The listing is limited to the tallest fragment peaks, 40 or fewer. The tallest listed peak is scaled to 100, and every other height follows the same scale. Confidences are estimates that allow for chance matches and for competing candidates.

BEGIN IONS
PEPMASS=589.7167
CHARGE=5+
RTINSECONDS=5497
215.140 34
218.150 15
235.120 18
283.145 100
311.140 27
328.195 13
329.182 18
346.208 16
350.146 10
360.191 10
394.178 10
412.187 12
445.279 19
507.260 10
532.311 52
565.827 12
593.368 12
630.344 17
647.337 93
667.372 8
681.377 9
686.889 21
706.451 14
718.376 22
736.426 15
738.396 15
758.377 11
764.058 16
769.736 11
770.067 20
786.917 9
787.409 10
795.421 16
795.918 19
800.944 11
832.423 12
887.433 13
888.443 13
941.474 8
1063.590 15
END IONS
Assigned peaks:
ion	m/z
int. TL	215.140
y2	218.150
int. PH	235.120
a2	283.145
b2	311.140
y3-NH3	329.182
y3	346.208
int. PHD	350.146
b3-H2O	394.178
b3	412.187
y4	445.279
b4-H2O	507.260
y5	532.311
y6	647.337
y7	718.376
y21+++	769.736
y21+++ M+1	770.067
y8	832.423
ID: FYTLIPHDFGMKKPPLLNNADSVQAK 90%
Elemental formula: C136H210N34O37S
Error: +5.2 ppm
Matched intensity: 64%
Cleavages seen: 10 of 25
Protein: Poly [ADP-ribose] polymerase 1 (PARP1, P09874)
Location: 736-761
Species: Homo sapiens
Precursor neutral mass: 2943.547 Da

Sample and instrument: Sample organism: Homo sapiens. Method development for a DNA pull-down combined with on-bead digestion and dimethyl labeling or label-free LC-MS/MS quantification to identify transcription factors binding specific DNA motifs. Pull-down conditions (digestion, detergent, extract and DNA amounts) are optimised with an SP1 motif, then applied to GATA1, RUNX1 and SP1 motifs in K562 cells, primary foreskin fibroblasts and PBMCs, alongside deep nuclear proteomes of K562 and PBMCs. Recorded for this sample: treatment: SP1 motif DNA; method: label-free; reduction/alkylation: DTT and iodoacetamide. Cleaved with trypsin. Fragmentation technique: HCD.